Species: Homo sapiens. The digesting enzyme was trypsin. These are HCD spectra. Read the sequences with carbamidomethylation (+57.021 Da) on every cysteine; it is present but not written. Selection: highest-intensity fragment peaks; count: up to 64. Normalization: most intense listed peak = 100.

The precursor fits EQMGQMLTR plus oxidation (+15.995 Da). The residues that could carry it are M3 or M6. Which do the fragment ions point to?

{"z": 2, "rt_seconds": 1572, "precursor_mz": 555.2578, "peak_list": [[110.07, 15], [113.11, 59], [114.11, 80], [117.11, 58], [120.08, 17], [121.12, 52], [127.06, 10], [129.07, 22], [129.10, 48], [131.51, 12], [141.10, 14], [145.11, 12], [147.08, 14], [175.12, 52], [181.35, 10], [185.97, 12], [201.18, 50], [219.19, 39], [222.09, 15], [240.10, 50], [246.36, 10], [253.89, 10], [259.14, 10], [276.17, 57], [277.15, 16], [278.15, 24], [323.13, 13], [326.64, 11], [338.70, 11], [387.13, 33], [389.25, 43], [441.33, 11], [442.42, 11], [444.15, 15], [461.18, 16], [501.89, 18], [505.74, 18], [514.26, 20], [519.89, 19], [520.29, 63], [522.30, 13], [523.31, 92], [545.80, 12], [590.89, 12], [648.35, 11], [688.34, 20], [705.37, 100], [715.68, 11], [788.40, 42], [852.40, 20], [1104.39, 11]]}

With the modification at M3, the peptide reads EQM[Oxidation]GQMLTR. There is a fit between y4 at 520.29, y5 at 648.35 and y6 at 705.37 and M3, and none between y4 at 520.29, y5 at 648.35 and y6 at 705.37 and M6.

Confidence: 99%
Annotated peaks: 175.12: y1, 276.17: y2, 389.25: y3, 520.29: y4, 648.35: y5, 705.37: y6, 852.40: y7, 259.14: y2-NH3, 688.34: y6-NH3, 788.40: y7-CH4SO, 240.10: b2-H2O, 387.13: b3-H2O, 444.15: b4-H2O, 461.18: internal-QM[Oxidation]GQ